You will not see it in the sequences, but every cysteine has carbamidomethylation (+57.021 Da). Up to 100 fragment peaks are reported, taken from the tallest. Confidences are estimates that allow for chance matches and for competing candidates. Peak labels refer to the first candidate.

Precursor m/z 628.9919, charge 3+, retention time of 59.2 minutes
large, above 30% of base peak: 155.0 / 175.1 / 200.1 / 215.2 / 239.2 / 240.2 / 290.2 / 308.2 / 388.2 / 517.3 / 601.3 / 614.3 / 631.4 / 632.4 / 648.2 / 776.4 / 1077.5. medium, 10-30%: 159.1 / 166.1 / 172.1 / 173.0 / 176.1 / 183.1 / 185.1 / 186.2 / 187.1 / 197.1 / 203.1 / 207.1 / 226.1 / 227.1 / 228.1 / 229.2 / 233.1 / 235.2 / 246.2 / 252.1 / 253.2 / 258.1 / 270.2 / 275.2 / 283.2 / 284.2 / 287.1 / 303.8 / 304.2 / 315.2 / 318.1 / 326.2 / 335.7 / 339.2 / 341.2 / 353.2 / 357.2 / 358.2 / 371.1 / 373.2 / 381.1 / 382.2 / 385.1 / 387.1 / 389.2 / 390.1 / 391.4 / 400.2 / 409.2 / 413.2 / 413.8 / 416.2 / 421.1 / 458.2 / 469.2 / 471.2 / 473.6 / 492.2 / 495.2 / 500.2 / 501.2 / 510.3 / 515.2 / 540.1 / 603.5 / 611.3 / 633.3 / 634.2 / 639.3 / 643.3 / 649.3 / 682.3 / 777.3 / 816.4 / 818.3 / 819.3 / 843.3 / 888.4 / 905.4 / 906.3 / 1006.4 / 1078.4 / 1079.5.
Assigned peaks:
175.1 y1 +R
388.2 y3 +NV
517.3 y4 +E
648.2 y5 +M
776.4 y6 +K
905.4 y7 +E
1006.4 y8 +T
1077.5 y9 +A
603.5 y10^2 +Q
682.3 y12^2 +SA
308.2 b3 +GIH
155.0 b3^2
409.2 b4 +T
888.4 y7-NH3
500.2 y4-NH3 or b14^3
649.3 y5 iso1
777.3 y6 iso1
1078.4 y9 iso1
Putative peptide: GIHTLSAQATEKMENVR
Match confidence: 0.99
Molecular formula: C78H133N25O27S
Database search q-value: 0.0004
Source protein: Cysteine desulfurase (sufS, Q7ADI4)
Species: Escherichia coli
Order not shown by the fragments: G1-H3, S6-A7, N15-V16

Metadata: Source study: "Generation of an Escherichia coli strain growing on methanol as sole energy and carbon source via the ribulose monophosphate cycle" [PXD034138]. The sample analysed here came from Escherichia coli. Recorded for this sample: material: cells. The digestion used trypsin. Spectra were acquired on Orbitrap Fusion Lumos. The fragment scans are low resolution (about ±0.5 m/z).